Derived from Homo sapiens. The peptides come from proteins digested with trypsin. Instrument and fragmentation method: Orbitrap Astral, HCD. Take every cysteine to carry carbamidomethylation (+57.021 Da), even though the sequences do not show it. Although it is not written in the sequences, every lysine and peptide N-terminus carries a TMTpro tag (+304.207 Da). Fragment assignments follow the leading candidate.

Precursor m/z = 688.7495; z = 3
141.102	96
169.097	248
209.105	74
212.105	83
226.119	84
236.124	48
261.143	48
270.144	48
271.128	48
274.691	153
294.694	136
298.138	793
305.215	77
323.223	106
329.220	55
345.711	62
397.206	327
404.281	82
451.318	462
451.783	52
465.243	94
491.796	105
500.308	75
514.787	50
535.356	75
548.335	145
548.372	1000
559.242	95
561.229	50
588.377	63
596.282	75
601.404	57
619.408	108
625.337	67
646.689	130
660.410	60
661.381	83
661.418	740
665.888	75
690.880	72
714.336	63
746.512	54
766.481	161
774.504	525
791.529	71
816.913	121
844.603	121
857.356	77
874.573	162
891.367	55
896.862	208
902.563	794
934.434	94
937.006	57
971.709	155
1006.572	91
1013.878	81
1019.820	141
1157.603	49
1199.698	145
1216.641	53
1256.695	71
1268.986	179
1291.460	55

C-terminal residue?
K (lysine).

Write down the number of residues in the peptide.
Residue count: 14.

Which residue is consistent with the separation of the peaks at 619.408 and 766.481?
The distance between the peaks is 147.073, which fits the residue mass of phenylalanine (F), 147.068.

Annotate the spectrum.
141.10: PA-CO internal, 169.10: PA internal, 226.12: QP internal, 274.69: y2 2+, 298.14: PAE internal, 305.22: cleaved tag, 397.21: PAEV internal, 404.28: b1, 451.32: y1, 548.34: b3, 548.37: y2, 619.41: y3, 661.42: b4, 746.51: a5, 766.48: y4, 774.50: b5, 874.57: a6, 902.56: b6, 1199.70: b9

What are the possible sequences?
1. VSGLIQPAEVFAPK: very strong